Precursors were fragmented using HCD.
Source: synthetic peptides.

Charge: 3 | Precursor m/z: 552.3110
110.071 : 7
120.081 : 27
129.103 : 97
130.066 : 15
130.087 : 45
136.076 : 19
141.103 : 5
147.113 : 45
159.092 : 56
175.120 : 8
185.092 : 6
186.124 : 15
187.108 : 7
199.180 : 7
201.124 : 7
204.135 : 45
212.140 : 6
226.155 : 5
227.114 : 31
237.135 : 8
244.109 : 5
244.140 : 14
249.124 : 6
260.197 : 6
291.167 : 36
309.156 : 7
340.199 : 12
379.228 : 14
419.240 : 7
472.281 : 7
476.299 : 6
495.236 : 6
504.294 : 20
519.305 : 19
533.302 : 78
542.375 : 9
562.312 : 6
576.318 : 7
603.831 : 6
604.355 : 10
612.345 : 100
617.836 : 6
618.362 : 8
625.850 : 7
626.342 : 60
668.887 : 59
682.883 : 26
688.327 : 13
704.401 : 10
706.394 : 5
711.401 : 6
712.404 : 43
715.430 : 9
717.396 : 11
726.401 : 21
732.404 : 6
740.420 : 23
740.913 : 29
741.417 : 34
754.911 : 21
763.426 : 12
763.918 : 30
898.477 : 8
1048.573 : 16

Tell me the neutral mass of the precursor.
1653.911 Da, calculated as (m/z − 1.00728) × 3.

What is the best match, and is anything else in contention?
* SRLFPRPPNWLSGK (prob. 99%)

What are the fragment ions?
147.113 -> y1 | 204.135 -> y2 | 291.167 -> y3 | 898.477 -> y8 | 576.318 -> y10++ | 706.394 -> y12++ | 244.140 -> b2 | 504.294 -> b4 | 379.228 -> b6++ | 533.302 -> b9++ | 626.342 -> b10++ | 682.883 -> b11++ | 726.401 -> b12++ | 754.911 -> b13++ | 129.103 -> y1-H2O | 130.087 -> y1-NH3 | 186.124 -> y2-H2O | 187.108 -> y2-NH3 | 227.114 -> b2-NH3 | 340.199 -> b3-NH3 | 740.420 -> b6-NH3 | 419.240 -> b7-NH3++ | 1048.573 -> b9-NH3 | 717.396 -> b12-H2O++ | 476.299 -> a4 | 201.124 -> internal-LS | 309.156 -> internal-PPN | 495.236 -> internal-PPNW | 562.312 -> internal-PRPPN | 120.081 -> Imm-F | 159.092 -> Imm-W